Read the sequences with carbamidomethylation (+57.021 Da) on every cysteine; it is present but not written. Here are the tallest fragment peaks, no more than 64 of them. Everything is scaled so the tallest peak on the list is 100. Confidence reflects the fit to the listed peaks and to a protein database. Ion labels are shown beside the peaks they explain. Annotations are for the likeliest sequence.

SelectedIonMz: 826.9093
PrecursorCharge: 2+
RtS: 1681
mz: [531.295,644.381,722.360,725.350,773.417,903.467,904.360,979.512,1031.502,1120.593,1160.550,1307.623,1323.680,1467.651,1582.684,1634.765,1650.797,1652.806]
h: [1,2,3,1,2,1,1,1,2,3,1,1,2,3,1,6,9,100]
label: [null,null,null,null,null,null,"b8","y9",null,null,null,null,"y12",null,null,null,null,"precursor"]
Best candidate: VDDSKEDDVAALFTK, probability 60%; something unlisted, probability 40%

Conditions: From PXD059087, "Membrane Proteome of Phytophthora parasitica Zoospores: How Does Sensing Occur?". Taxon: Phytophthora nicotianae. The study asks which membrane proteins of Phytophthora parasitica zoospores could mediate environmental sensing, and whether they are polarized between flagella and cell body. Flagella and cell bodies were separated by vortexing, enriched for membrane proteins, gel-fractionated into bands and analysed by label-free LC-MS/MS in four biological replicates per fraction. Conditions of this sample: material: zoospore flagella membrane fraction; time: zoospore stage; medium: V8 liquid medium, then 2% water agar for 7 days, zoospores released in water; extract: membrane-enriched (Mem-PER), SDS-PAGE gel band in-gel tryptic digest. Digested with trypsin. Which instrument? timsTOF Pro.